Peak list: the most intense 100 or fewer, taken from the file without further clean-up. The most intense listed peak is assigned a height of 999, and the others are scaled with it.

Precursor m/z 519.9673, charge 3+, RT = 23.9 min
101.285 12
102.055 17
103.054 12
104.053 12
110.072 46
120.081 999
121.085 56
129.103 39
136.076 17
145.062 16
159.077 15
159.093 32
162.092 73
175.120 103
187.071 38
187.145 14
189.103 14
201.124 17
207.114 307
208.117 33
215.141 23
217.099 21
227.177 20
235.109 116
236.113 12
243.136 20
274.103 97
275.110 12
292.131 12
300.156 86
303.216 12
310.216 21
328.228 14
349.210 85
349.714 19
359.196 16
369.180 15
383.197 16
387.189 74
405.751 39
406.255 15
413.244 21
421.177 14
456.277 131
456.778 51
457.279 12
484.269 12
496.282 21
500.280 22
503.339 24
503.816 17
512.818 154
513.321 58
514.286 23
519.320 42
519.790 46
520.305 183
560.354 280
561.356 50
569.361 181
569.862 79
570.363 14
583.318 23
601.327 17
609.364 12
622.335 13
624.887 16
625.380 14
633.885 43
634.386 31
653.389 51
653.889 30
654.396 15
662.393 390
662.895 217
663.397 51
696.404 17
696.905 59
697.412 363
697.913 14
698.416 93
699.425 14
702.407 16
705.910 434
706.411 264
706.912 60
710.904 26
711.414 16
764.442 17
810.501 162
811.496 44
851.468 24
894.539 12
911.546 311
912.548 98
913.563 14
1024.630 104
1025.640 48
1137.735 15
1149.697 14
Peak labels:
* 175.12 = y1 +R
* 303.22 = y2 +K
* 560.35 = y5 +GSL
* 697.41 = y6 +H
* 349.21 = y6^2+
* 810.50 = y7 +L
* 405.75 = y7^2+
* 911.55 = y8 +T
* 456.28 = y8^2+
* 1024.63 = y9 +L
* 512.82 = y9^2+
* 569.36 = y10^2+ +L
* 633.89 = y11^2+ +E
* 662.39 = y12^2+ +G
* 705.91 = y13^2+ +S
* 235.11 = b2 +FS
* 292.13 = b3 +G
* 421.18 = b4 +E
* 503.82 = y9-18^2+
* 653.39 = y12-18^2+
* 696.91 = y13-18^2+
* 217.10 = b2-18
* 207.11 = a2
* 514.29 = prec-17^3+
* 145.06 = internal SG
* 159.08 = internal GE-28
* 187.07 = internal GE
* 187.15 = internal LT-28
* 201.12 = internal SL
* 215.14 = internal LT
* 227.18 = internal LL
* 243.14 = internal EL
* 274.10 = internal SGE
* 300.16 = internal GEL
* 387.19 = internal SGEL
* 413.24 = internal GELL
* 102.06 = immonium E
* 110.07 = immonium H
* 120.08 = immonium F
* 121.09 = immonium F iso1
* 208.12 = a2 iso1
* 236.11 = b2 iso1
* 349.71 = y6^2+ iso1
* 406.26 = y7^2+ iso1
* 456.78 = y8^2+ iso1
* 457.28 = y8^2+ iso2
* 513.32 = y9^2+ iso1
* 561.36 = y5 iso1
* 569.86 = y10^2+ iso1
* 570.36 = y10^2+ iso2
* 634.39 = y11^2+ iso1
* 653.89 = y12-18^2+ iso1
* 654.40 = y12-18^2+ iso2
* 662.90 = y12^2+ iso1
* 663.40 = y12^2+ iso2
* 698.42 = y6 iso1
* 699.43 = y6 iso2
* 706.41 = y13^2+ iso1
* 706.91 = y13^2+ iso2
* 912.55 = y8 iso1
* 1025.64 = y9 iso1
Match: FSGELLTLHGSLKR (99%)
Elemental formula: C70H116N20O20
Precursor mass error: +8.1 ppm
Share of listed intensity explained: 86%
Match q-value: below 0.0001
Source protein: Methyl-accepting chemotaxis protein (DVU_1857, Q72AY3)
Residues: 349-362
Order not fixed by the main ion series: G10-L12

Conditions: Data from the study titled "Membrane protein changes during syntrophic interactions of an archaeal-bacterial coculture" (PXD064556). The study's record names Nitratidesulfovibrio vulgaris str. Hildenborough and Methanococcus maripaludis S2. Sample conditions: material: whole cells; medium: CCMA medium, anaerobic, 37 °C; time: stationary phase. Proteins were proteolysed with trypsin. Setup: Orbitrap Exploris 480, HCD.